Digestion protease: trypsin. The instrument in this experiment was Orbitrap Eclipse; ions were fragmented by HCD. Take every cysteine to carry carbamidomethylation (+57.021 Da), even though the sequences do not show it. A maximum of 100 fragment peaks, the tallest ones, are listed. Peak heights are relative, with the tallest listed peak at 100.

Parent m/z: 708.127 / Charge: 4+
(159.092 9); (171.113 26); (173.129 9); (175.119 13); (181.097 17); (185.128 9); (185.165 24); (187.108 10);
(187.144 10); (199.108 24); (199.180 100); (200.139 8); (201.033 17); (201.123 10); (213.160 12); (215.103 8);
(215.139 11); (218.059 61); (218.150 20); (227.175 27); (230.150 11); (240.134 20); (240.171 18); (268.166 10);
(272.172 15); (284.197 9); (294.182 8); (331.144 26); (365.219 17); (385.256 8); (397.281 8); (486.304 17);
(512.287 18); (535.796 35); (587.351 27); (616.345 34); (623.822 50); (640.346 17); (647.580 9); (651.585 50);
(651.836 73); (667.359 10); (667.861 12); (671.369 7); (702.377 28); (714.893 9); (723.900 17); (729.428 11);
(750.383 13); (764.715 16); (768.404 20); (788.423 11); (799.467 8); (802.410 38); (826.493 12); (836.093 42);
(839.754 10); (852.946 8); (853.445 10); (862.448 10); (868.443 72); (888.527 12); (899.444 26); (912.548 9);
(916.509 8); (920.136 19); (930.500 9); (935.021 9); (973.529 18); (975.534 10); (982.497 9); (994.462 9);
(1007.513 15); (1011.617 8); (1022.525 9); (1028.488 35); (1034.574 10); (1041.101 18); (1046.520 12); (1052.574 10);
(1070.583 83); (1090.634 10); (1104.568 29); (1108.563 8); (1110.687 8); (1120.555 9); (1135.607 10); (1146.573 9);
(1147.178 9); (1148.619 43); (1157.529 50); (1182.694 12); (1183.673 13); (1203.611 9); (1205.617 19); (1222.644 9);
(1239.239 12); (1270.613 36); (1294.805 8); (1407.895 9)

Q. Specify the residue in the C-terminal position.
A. Lysine (K).

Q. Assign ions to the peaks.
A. 218.15 = y2 | 365.22 = y3 | 512.29 = y4 | 640.35 = y5 | 768.40 = y6 | 899.44 = y7 | 1028.49 = y8 | 1157.53 = y9 | 1270.61 = y10 | 750.38 = y12++ | 1146.57 = y19++ | 764.72 = y19+++ | 802.41 = y20+++ | 836.09 = y21+++ | 868.44 = y22+++ | 651.59 = y22++++ | 227.18 = b2 | 200.14 = y2-H2O | 201.12 = y2-NH3 | 1183.67 = b11-H2O | 199.18 = a2 | 651.84 = y22++++ 13C

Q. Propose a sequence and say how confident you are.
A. LIPTITARFSTETKLEEMQQFFAK (0.99)
Likely interfering peptide: GCIVDANM(ox)SVLALVVLKKGEKDIPGLTDTTIPR (5+), giving 175.12 = y1 | 218.06 = b2 | 272.17 = y2 | 331.14 = b3 | 385.26 = y3 | 486.30 = y4 | 587.35 = y5 | 702.38 = y6 | 916.51 = y8 | 973.53 = y9 | 1070.58 = y10